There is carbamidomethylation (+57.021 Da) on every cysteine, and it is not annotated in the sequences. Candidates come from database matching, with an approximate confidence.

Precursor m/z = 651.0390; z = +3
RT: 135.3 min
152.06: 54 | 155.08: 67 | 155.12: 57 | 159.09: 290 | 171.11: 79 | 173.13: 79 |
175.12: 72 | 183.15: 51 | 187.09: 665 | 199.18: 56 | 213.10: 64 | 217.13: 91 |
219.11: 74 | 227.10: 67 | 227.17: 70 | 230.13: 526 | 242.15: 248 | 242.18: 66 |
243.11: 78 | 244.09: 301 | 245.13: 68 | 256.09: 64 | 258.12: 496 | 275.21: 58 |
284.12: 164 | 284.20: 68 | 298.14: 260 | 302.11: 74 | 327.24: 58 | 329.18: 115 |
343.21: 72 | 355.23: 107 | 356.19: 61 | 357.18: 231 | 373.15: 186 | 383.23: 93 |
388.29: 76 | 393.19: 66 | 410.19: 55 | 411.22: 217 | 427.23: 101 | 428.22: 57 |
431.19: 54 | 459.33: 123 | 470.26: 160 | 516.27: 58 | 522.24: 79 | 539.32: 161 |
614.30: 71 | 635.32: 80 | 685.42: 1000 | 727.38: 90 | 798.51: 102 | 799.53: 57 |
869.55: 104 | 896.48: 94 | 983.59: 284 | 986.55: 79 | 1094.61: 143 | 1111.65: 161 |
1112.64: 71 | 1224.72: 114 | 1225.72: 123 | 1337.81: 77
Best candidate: AWDAGLLLQNAIPEALKK
Probability correct: 99%
Theoretical neutral mass: 1950.0938 Da
Error: +0.7 ppm
Cleavages seen: 12 of 17
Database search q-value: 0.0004
Source protein: ABC-type transporter, periplasmic component (Rmet_3513, Q1LHJ1)
Protein positions: 307-324
Labelled peaks:
ion	m/z
y2	275.21
y3	388.29
y4	459.33
y6	685.42
y6++	343.21
y7	798.51
y8	869.55
y9	983.59
y10	1111.65
y11	1224.72
y12	1337.81
b2	258.12
b3	373.15
b6	614.30
b7	727.38
y10-NH3	1094.61
a2	230.13
internal-GL	171.11
internal-LL-CO	199.18
internal-PE	227.10
internal-LL	227.17
internal-LQ	242.15
internal-QN	243.11
internal-DAG	244.09
internal-GLL	284.20
internal-PEA	298.14
internal-WD	302.11
internal-LLQ	355.23
internal-LQN	356.19
internal-DAGL	357.18
internal-AIPE	411.22
internal-LQNA	427.23
internal-PEALK	539.32
immonium W	159.09
y11 isotope	1225.72

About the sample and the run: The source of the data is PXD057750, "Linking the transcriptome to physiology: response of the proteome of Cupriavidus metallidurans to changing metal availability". The sample was sourced from Cupriavidus metallidurans CH34. The sample: medium: Tris-buffered mineral salt medium with sodium gluconate. Digestion: trypsin. Acquisition: HCD on Orbitrap Exploris 480.